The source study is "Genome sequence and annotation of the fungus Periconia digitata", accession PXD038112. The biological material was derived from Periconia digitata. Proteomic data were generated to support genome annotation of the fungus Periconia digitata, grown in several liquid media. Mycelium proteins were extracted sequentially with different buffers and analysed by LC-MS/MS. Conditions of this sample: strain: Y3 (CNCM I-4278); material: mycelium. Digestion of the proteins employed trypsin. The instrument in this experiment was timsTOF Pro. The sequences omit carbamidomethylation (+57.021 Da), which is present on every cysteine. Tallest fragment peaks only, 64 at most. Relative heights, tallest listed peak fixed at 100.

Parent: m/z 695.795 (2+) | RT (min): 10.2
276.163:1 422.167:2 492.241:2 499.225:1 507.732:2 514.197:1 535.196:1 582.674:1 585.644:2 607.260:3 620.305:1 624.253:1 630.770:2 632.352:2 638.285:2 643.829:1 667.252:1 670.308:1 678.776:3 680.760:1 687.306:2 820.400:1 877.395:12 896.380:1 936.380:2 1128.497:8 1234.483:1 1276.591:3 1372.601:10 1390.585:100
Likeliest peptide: DFGGHGNVDESTR (prob. 99%)
Modifications: none
Molecular formula: C56H83N19O23
Calculated mass: 1389.5909 Da
Share of listed intensity explained: 78%
Backbone bonds with an ion: 7 of 12
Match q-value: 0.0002
Protein: 1,4-alpha-glucan-branching enzyme (PDIGIT_LOCUS4141, A0A9W4U7Z1)
Location: 654-666
Species: Periconia digitata
Precursor neutral mass: 1389.575 Da
Fragment ions: y2 276.163, y4 492.241, y5 607.260, y8 877.395, y9^2 507.732, y11 1128.497, y12^2 638.285, b5 514.197, y9-NH3^2 499.225, b7-H2O 667.252, p 1390.585